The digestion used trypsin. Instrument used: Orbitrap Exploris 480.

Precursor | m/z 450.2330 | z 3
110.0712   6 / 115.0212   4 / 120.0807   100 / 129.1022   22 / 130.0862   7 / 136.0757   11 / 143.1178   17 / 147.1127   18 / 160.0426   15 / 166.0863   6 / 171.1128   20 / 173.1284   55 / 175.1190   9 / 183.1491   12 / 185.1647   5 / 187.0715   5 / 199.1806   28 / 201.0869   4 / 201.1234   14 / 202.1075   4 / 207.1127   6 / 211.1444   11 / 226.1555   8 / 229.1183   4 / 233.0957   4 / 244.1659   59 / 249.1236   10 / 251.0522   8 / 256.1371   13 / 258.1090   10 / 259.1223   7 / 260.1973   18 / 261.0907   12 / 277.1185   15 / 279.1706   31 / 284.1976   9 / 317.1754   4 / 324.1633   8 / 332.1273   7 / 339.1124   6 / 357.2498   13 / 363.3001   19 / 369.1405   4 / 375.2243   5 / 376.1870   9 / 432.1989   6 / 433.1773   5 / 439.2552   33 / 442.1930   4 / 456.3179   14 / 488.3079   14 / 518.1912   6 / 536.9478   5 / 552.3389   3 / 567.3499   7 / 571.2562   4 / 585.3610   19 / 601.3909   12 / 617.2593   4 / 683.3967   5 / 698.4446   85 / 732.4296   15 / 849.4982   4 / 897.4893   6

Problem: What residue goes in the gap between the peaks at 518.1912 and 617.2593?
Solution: The observed gap, 99.0681, agrees with the residue mass of valine (V), 99.0684.

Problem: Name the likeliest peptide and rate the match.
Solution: {"MEAEGVFEVLPK": 0.99}

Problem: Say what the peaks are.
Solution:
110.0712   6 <unknown> / 115.0212   4 <unknown> / 120.0807   100 <immonium F> / 129.1022   22 <y(1)-18> / 130.0862   7 <y(1)-17> / 136.0757   11 <unknown> / 143.1178   17 <unknown> / 147.1127   18 <y(1)> / 160.0426   15 <unknown> / 166.0863   6 <unknown> / 171.1128   20 <unknown> / 173.1284   55 <unknown> / 175.1190   9 <unknown> / 183.1491   12 <unknown> / 185.1647   5 <unknown> / 187.0715   5 <unknown> / 199.1806   28 <unknown> / 201.0869   4 <unknown> / 201.1234   14 <unknown> / 202.1075   4 <unknown> / 207.1127   6 <unknown> / 211.1444   11 <unknown> / 226.1555   8 <y(2)-18> / 229.1183   4 <unknown> / 233.0957   4 <a(2)> / 244.1659   59 <y(2)> / 249.1236   10 <unknown> / 251.0522   8 <unknown> / 256.1371   13 <unknown> / 258.1090   10 <int(AEG)> / 259.1223   7 <unknown> / 260.1973   18 <unknown> / 261.0907   12 <b(2)> / 277.1185   15 <unknown> / 279.1706   31 <unknown> / 284.1976   9 <unknown> / 317.1754   4 <unknown> / 324.1633   8 <unknown> / 332.1273   7 <b(3)> / 339.1124   6 <unknown> / 357.2498   13 <y(3)> / 363.3001   19 <unknown> / 369.1405   4 <unknown> / 375.2243   5 <unknown> / 376.1870   9 <int(VFE)> / 432.1989   6 <unknown> / 433.1773   5 <unknown> / 439.2552   33 <int(EVLP)> / 442.1930   4 <unknown> / 456.3179   14 <y(4)> / 488.3079   14 <unknown> / 518.1912   6 <b(5)> / 536.9478   5 <unknown> / 552.3389   3 <unknown> / 567.3499   7 <y(5)-18> / 571.2562   4 <unknown> / 585.3610   19 <y(5)> / 601.3909   12 <unknown> / 617.2593   4 <b(6)> / 683.3967   5 <unknown> / 698.4446   85 <unknown> / 732.4296   15 <y(6)> / 849.4982   4 <unknown> / 897.4893   6 <unknown>

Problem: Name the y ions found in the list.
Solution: y1, y2, y3, y4, y5 and y6.

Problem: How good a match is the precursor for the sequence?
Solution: The deviation from the calculated m/z of 450.2321 is +2.0 ppm.

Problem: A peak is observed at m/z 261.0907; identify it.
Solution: At m/z 261.0907: b(2), corresponding to the first 2 residues (ME), charge 1+.

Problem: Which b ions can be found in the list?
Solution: b2, b3, b5 and b6.